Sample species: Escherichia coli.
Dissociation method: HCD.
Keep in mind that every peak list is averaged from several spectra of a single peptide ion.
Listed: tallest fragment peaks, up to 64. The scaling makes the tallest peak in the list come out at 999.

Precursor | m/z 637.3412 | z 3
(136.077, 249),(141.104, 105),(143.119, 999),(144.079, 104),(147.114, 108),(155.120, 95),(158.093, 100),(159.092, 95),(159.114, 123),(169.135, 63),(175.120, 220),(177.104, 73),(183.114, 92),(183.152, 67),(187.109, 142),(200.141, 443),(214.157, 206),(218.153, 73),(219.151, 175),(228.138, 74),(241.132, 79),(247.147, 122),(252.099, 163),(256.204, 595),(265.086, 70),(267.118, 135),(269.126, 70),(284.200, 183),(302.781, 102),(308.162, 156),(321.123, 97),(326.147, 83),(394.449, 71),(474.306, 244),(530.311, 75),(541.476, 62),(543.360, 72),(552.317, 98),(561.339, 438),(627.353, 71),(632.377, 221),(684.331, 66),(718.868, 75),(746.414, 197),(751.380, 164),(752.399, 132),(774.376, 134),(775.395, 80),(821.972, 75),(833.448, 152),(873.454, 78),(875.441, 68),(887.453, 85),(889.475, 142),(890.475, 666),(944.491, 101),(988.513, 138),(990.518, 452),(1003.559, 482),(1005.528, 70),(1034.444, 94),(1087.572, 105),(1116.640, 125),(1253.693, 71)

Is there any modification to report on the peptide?
Yes. Mods: carbamidomethylation on T6.

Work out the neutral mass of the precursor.
Subtract 1.00728 from the m/z and multiply the result by 3: 1909.002 Da.

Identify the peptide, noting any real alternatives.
{"NPSIST[Carbamidomethyl]HLLGSNASSVIR": 0.99}

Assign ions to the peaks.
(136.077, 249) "unknown",(141.104, 105) "unknown",(143.119, 999) "unknown",(144.079, 104) "unknown",(147.114, 108) "unknown",(155.120, 95) "unknown",(158.093, 100) "y1-NH3",(159.092, 95) "unknown",(159.114, 123) "unknown",(169.135, 63) "unknown",(175.120, 220) "y1",(177.104, 73) "unknown",(183.114, 92) "unknown",(183.152, 67) "unknown",(187.109, 142) "unknown",(200.141, 443) "unknown",(214.157, 206) "unknown",(218.153, 73) "unknown",(219.151, 175) "unknown",(228.138, 74) "unknown",(241.132, 79) "unknown",(247.147, 122) "unknown",(252.099, 163) "unknown",(256.204, 595) "unknown",(265.086, 70) "unknown",(267.118, 135) "unknown",(269.126, 70) "unknown",(284.200, 183) "int(LLG)",(302.781, 102) "unknown",(308.162, 156) "unknown",(321.123, 97) "unknown",(326.147, 83) "unknown",(394.449, 71) "unknown",(474.306, 244) "y4",(530.311, 75) "unknown",(541.476, 62) "unknown",(543.360, 72) "unknown",(552.317, 98) "unknown",(561.339, 438) "y5",(627.353, 71) "y12 2+",(632.377, 221) "y6",(684.331, 66) "unknown",(718.868, 75) "b14 2+",(746.414, 197) "y7",(751.380, 164) "unknown",(752.399, 132) "unknown",(774.376, 134) "unknown",(775.395, 80) "unknown",(821.972, 75) "unknown",(833.448, 152) "y8",(873.454, 78) "y9-NH3",(875.441, 68) "unknown",(887.453, 85) "unknown",(889.475, 142) "unknown",(890.475, 666) "y9",(944.491, 101) "unknown",(988.513, 138) "unknown",(990.518, 452) "unknown",(1003.559, 482) "y10",(1005.528, 70) "unknown",(1034.444, 94) "unknown",(1087.572, 105) "unknown",(1116.640, 125) "y11",(1253.693, 71) "y12"